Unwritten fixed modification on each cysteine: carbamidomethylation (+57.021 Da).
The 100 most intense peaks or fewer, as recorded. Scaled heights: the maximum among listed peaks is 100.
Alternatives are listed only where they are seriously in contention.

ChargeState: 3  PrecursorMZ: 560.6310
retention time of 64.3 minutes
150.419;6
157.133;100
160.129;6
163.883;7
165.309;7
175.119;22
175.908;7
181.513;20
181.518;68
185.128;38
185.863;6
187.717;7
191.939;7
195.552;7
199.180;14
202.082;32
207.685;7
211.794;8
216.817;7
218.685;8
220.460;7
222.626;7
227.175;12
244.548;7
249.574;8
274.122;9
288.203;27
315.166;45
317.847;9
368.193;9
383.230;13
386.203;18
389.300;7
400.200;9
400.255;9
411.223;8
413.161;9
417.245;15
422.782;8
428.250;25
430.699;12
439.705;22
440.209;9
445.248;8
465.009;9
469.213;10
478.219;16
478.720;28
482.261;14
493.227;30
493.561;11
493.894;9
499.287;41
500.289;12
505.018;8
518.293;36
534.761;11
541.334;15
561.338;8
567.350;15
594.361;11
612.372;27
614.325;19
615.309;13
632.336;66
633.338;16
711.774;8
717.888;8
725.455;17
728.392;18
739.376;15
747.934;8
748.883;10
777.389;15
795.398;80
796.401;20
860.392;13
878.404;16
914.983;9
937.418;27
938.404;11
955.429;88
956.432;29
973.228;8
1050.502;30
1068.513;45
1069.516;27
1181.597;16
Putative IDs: {"AISNLLLCYNTELR": 0.99}
Modified residues: only the fixed ones; Elemental formula: C73H122N20O23S; Calculated monoisotopic mass: 1678.8712 Da; Mass error: -0.0 ppm; Bond coverage: 11 of 13; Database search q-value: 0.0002; Source protein: Radial spoke protein 10 (CHLRE_16g690450v5, A0A2K3CU78); Residues: 306-319
Matched peaks:
- 157.13: a2
- 175.12: y1
- 185.13: b2
- 199.18: int LL-CO
- 202.08: int SN
- 227.18: int LL
- 274.12: int LC
- 288.20: y2
- 315.17: int ISN
- 368.19: b4-H2O
- 386.20: b4
- 417.25: y3
- 428.25: int ISNL
- 469.21: y7-H2O^2
- 478.22: y7^2
- 482.26: b5-NH3
- 499.29: b5
- 500.29: int LLLC
- 518.29: y4
- 534.76: y8^2
- 594.36: b6-H2O
- 612.37: b6
- 614.33: y5-H2O
- 615.31: y5-NH3
- 632.34: y5
- 633.34: y5 iso1
- 725.46: b7
- 739.38: y12-H2O^2
- 777.39: y6-H2O
- 795.40: y6
- 796.40: y6 iso1
- 937.42: y7-H2O
- 938.40: y7-NH3
- 955.43: y7
- 956.43: y7 iso1
- 1050.50: y8-H2O
- 1068.51: y8
- 1069.52: y8 iso1
- 1181.60: y9

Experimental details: Species: Chlamydomonas reinhardtii. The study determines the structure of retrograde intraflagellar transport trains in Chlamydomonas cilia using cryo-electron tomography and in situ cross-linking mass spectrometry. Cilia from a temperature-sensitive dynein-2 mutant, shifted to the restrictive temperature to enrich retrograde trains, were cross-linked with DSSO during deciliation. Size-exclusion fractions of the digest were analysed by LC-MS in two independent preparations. Conditions of this sample: strain: CC-4422 (dhc1b-3, mt+); genotype: dhc1b-3 temperature-sensitive dynein-2 heavy chain mutant; material: cilia; treatment: 34 °C for 10 hours, in situ DSSO cross-linking; medium: Tris-acetate-phosphate (TAP); extract: DSSO cross-linked peptides, size exclusion chromatography fraction; fraction: SEC C4. Cleaved with trypsin. Data were collected on Orbitrap Eclipse.